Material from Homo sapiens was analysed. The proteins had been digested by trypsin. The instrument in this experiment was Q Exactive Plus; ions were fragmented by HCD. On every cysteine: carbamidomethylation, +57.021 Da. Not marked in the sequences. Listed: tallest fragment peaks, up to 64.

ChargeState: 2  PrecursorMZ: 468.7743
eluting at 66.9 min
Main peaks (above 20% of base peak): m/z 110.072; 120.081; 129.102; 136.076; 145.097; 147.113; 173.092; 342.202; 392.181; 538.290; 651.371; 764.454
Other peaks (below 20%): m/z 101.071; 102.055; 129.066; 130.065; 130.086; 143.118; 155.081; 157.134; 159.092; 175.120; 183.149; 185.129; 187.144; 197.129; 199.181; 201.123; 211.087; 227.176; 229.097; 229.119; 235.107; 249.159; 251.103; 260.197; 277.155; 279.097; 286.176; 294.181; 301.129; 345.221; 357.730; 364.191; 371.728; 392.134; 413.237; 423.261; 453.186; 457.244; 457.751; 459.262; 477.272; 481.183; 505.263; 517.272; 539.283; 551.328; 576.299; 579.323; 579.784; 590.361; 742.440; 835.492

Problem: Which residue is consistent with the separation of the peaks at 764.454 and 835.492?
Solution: Difference 71.038, in line with alanine (A) (residue mass 71.037).

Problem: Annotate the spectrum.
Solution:
147.11	y1
260.20	y2
423.26	y3
538.29	y4
651.37	y5
764.45	y6
835.49	y7
173.09	b2
286.18	b3
129.10	y1-18
130.09	y1-17
155.08	b2-18
145.10	a2
157.13	int. AL-28
185.13	int. AL
199.18	int. LL-28
201.12	int. LD-28
227.18	int. LL
229.12	int. LD
249.16	int. YI-28
251.10	int. DY-28
277.16	int. YI
279.10	int. DY
342.20	int. LLD
392.18	int. LDY
413.24	int. ALLD
505.26	int. LLDY
136.08	Imm-Y

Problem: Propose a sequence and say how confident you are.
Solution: TALLDYIK
Posterior probability: 99%